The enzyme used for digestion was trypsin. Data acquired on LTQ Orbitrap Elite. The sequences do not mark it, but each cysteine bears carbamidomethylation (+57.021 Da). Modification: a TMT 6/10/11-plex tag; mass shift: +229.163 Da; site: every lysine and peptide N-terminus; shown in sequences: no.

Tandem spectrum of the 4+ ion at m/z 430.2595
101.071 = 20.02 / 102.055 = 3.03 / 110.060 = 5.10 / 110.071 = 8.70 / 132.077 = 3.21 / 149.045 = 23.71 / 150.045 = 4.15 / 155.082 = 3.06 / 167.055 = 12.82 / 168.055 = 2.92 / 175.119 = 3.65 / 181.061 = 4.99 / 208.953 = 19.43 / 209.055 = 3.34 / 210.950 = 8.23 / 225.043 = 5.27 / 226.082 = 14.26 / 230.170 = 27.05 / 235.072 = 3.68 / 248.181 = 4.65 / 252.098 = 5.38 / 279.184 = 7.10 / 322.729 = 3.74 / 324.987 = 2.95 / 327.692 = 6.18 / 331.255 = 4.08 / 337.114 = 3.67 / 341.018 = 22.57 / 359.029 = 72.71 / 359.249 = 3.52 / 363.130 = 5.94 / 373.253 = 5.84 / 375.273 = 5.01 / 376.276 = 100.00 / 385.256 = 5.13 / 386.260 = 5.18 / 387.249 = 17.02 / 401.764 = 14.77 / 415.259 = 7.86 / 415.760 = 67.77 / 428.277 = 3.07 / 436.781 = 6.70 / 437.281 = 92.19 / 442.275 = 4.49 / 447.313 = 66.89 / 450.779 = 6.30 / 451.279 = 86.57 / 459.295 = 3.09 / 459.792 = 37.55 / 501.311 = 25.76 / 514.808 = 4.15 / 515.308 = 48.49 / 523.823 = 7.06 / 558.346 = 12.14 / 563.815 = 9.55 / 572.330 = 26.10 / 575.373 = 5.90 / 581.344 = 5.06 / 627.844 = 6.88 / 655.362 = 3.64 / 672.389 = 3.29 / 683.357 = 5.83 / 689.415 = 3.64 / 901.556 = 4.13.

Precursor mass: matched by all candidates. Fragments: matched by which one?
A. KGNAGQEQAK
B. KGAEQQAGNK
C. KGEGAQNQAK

It's C: KGEGAQNQAK. Count of matched b and y ions: 5 for A, 2 for B and 11 for C.

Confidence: 0.99
Peak annotations: 101.07 -> immonium Q | 102.06 -> immonium E | 230.17 -> cleaved tag | 322.73 -> b2++ | 359.25 -> y1-NH3 | 376.28 -> y1 | 387.25 -> b3++ | 415.76 -> b4++ | 442.28 -> b5-H2O++ | 447.31 -> y2 | 451.28 -> b5++ | 515.31 -> b6++ | 558.35 -> y3-NH3 | 563.82 -> b7-NH3++ | 572.33 -> b7++ | 575.37 -> y3 | 627.84 -> b8-NH3++ | 672.39 -> y4-NH3 | 689.42 -> y4 | 901.56 -> b5